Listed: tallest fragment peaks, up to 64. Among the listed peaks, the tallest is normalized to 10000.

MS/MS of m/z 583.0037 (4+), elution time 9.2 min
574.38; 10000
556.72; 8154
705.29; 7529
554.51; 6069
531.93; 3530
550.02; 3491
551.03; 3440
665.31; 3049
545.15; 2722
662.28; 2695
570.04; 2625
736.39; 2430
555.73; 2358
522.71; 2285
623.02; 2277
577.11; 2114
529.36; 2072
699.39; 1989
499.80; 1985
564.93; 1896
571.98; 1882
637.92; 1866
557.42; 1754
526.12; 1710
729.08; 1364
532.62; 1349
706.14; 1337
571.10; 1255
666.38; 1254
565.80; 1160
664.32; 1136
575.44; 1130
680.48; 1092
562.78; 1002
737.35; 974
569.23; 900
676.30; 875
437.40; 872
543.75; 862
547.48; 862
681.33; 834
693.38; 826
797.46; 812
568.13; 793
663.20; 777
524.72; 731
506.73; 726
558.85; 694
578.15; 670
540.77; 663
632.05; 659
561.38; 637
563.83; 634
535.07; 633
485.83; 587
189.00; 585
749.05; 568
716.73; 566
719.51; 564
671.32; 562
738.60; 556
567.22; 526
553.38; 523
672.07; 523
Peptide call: DTSDKDGNHDNQEHASGISSSK
Estimated probability: 0.99
Not ruled out: n/a
Modifications: none | Formula: C90H141N31O42 | Mass error: +0.3 ppm | Matched intensity: 36% | Bonds covered: 11 of 21 | Precursor neutral mass: 2327.986 Da | Stretches of unproven order: D1-T2, K5-D6, G7-N8, N11-Q12, S16-K22
Labelled peaks:
665.31  y7
736.39  y8
623.02  y12++
680.48  y13++
749.05  y14++
499.80  y14+++
556.72  y16+++
637.92  y18+++
676.30  y19+++
705.29  y20+++
662.28  b6
485.83  b9++
664.32  b12++
729.08  b13++
561.38  y6-NH3
189.00  a2
437.40  y9++ or b12-H2O+++
663.20  b6 M+1
666.38  y7 M+1
737.35  y8 M+1

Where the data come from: Experimental condition: run type: standard; material: synthetic tryptic peptide pool. Instrument and fragmentation method: Orbitrap Fusion ETD, CID. The fragment scans are low resolution (about ±0.5 m/z). Material: synthetic peptides.